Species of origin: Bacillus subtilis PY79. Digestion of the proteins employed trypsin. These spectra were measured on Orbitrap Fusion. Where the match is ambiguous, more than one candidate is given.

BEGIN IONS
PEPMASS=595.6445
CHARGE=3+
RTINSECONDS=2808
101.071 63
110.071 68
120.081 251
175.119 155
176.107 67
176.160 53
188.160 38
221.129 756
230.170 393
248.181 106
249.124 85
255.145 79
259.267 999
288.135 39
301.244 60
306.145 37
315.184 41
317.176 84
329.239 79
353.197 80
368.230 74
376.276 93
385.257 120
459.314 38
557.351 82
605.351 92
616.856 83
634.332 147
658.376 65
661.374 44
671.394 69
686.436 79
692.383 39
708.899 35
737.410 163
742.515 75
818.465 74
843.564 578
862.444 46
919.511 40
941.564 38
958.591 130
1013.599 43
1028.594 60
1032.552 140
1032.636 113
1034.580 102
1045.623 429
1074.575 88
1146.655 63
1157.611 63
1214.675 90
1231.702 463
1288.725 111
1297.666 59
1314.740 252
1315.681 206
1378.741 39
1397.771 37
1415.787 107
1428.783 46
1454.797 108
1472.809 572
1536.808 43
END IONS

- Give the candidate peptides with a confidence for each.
  TFGTM(+15.99)WSDTK(+229.16)PIR, 0.99

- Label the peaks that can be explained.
  120.081 -> imm(F) | 175.119 -> y1+ | 221.129 -> a2+ | 230.170 -> tag ion | 249.124 -> b2+ | 288.135 -> b3-H2O+ | 306.145 -> b3+ | 368.230 -> y3-NH3+ | 385.257 -> y3+ | 661.374 -> int(SDTK(+229.16)) | 671.394 -> int(DTK(+229.16)P) | 742.515 -> y4+ | 843.564 -> y5+ | 941.564 -> y6-NH3+ | 958.591 -> y6+ | 1028.594 -> y7-NH3+ | 1045.623 -> y7+ | 1214.675 -> y8-NH3+ | 1231.702 -> y8+ | 1314.740 -> y9-CH4SO+ | 1378.741 -> y9+ | 1415.787 -> y10-CH4SO+ | 1472.809 -> y11-CH4SO+ | 1536.808 -> y11+

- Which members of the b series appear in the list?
  b2 and b3.